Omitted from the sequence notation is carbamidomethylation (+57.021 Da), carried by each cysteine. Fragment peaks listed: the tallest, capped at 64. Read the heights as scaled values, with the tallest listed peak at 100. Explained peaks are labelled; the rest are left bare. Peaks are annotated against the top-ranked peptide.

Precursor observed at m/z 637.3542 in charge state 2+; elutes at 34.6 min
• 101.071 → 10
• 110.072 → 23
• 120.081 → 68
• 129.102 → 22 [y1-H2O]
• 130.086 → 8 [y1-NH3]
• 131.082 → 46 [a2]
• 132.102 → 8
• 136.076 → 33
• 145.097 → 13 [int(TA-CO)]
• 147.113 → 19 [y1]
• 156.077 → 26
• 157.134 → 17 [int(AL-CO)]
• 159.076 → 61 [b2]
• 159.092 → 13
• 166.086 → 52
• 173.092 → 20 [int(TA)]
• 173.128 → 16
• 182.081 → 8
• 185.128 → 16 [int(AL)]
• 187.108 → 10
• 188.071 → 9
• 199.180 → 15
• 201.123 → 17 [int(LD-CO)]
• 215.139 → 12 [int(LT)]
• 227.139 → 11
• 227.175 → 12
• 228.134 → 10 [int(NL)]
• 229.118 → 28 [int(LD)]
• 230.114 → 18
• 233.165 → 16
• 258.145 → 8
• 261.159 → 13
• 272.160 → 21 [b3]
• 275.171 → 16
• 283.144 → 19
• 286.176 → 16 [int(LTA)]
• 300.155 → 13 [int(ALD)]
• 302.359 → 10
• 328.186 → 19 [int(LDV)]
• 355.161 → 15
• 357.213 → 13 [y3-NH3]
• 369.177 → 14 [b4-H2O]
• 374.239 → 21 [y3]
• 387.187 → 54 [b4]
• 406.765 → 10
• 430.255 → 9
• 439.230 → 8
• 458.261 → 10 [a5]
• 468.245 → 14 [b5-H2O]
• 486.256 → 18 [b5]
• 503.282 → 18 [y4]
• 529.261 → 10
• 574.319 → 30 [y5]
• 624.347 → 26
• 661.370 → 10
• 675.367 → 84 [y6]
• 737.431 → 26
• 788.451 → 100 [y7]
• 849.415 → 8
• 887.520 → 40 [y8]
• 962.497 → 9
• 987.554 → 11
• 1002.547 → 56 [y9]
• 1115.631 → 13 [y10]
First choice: SALDVLTAENLK
Certainty: almost certain
Runners-up: n/a
Modifications: none; Chemical formula: C55H96N14O20; Monoisotopic mass: 1272.6925 Da; Matched intensity: 60%; Bonds covered: 9 of 11; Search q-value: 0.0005; Order not fixed by the main ion series: S1-A2, N10-L11

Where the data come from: This sample is of Legionella pneumophila origin. Digest: trypsin. Instrument: Q Exactive; fragmentation: HCD.